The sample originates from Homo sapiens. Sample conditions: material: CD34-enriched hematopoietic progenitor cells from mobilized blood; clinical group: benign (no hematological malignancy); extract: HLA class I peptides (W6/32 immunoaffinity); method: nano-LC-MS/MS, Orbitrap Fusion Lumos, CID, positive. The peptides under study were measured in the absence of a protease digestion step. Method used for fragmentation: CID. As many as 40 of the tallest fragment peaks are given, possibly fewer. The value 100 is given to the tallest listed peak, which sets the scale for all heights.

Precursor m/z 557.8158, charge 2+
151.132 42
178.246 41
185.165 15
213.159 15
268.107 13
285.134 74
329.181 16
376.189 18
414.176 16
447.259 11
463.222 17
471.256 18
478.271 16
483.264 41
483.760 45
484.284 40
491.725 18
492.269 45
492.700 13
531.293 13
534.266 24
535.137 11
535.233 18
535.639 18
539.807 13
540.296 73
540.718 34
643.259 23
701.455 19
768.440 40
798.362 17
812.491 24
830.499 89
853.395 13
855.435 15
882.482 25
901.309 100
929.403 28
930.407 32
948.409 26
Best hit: FHEKLLNTL
Match confidence: 99%
Modified residues: none; Calculated monoisotopic mass: 1113.6182 Da; Bond coverage: 6 of 8; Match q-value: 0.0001; From protein: Dual E2 ubiquitin-conjugating enzyme/E3 ubiquitin-protein ligase BIRC6 (BIRC6, Q9NR09); Location: 1327-1335; Precursor neutral mass: 1113.617 Da
Annotation: 701.455 is y6; 830.499 is y7; 484.284 is y8 2+; 285.134 is b2; 414.176 is b3; 768.440 is b6; 882.482 is b7; 492.269 is b8 2+; 329.181 is y3-H2O; 812.491 is y7-H2O; 483.264 is b8-H2O 2+; 483.760 is b8-NH3 2+